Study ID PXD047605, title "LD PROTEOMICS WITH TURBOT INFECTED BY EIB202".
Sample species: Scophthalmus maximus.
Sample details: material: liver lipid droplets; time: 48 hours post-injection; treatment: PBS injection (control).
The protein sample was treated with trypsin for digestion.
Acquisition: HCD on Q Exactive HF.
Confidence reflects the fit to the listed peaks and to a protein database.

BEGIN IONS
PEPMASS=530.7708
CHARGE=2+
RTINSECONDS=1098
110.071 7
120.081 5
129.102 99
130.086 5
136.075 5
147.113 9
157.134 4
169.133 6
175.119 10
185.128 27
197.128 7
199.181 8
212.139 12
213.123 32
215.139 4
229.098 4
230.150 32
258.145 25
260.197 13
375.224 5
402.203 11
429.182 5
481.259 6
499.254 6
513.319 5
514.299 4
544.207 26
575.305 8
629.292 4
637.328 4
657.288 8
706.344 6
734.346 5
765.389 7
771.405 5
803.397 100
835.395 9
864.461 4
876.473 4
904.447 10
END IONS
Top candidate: [Carbamidomethyl]-VTPMAEDIK
Match confidence: fairly confident
Other candidates: none
Elemental formula: C45H77N11O16S; Calculated monoisotopic mass: 1059.5270 Da; Cleavages seen: 7 of 8; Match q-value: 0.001; Measured neutral mass: 1059.527 Da; Stretches of unproven order: A5-E6
Marked peaks:
m/z 129.102: a1
m/z 130.086: y1-17
m/z 147.113: y1
m/z 230.150: a2
m/z 258.145: b2
m/z 260.197: y2
m/z 375.224: y3
m/z 402.203: y7^2
m/z 429.182: internal PMAE
m/z 544.207: internal PMAED
m/z 575.305: y5
m/z 657.288: internal PMAEDI
m/z 706.344: y6
m/z 803.397: y7
m/z 904.447: y8